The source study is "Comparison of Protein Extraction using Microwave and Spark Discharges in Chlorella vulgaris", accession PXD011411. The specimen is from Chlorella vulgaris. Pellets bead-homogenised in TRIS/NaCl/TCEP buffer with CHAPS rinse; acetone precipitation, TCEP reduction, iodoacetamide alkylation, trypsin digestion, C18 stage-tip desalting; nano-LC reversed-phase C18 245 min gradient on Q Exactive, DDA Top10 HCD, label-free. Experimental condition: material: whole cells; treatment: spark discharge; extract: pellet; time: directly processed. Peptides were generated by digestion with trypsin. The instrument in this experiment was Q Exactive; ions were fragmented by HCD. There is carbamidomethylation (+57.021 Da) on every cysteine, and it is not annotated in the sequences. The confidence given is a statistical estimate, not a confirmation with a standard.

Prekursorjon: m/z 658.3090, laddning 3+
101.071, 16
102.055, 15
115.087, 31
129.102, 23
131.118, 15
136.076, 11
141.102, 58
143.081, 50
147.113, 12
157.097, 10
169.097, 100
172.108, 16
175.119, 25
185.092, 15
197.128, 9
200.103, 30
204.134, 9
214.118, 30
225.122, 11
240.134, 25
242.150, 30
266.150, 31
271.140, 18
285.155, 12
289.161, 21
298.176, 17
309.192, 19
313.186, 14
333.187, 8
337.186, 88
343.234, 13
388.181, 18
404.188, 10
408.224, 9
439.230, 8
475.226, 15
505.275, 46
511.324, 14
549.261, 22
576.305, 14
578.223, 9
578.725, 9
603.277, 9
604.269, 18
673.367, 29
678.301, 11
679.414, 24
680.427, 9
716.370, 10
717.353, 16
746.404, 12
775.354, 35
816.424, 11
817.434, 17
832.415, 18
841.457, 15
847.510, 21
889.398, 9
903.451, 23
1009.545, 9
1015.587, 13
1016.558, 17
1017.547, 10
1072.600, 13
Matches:
1. AAAAAEELELDNPESESAR	99%
Precursor mass error: +1.5 ppm
Bond coverage: 9 of 18
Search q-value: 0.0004
Source protein: Rubredoxin-like domain-containing protein (D9Q98_005525, A0A9D4TLZ0)
Location: 51-69
Organism: Chlorella vulgaris
Precursor neutral mass: 1971.905 Da
Residues the ladder does not order: A5-D11, S15-E16, S17-A18
Marked peaks:
102.055: immonium E
115.087: a2
143.081: b2
175.119: y1
214.118: b3
285.155: b4
333.187: y3
388.181: y7(2+)
549.261: y5
678.301: y6
775.354: y7
889.398: y8